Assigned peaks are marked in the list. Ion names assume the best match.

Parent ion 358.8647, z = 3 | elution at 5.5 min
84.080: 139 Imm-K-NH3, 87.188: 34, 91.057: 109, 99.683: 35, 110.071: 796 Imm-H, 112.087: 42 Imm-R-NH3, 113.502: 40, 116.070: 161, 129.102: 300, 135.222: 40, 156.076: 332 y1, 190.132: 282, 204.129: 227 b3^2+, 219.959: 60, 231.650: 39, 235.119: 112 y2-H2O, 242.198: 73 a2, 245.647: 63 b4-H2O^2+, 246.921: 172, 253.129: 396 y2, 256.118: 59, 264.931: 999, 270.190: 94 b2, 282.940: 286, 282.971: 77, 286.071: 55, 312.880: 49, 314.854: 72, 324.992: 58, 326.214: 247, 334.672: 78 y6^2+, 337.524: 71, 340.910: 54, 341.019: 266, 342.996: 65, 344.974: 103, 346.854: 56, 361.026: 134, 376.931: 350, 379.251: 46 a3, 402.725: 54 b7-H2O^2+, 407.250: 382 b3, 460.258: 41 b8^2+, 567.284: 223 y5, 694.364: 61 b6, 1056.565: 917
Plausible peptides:
  RIHTGEKPH	secure, 99%
Mods: none
Elemental formula: C46H75N17O13
Precursor error: -0.7 ppm
Matched intensity: 38%
Precursor neutral mass: 1073.572 Da

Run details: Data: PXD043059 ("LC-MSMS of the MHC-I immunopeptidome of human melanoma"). Organism: Homo sapiens. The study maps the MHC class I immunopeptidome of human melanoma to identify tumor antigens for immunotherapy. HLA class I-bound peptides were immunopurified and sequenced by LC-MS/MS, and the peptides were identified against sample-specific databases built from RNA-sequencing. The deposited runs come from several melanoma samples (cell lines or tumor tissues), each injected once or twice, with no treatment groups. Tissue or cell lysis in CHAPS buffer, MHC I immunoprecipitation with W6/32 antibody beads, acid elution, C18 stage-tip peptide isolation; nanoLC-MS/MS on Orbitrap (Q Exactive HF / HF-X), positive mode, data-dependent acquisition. Measurement was carried out with no protease digestion.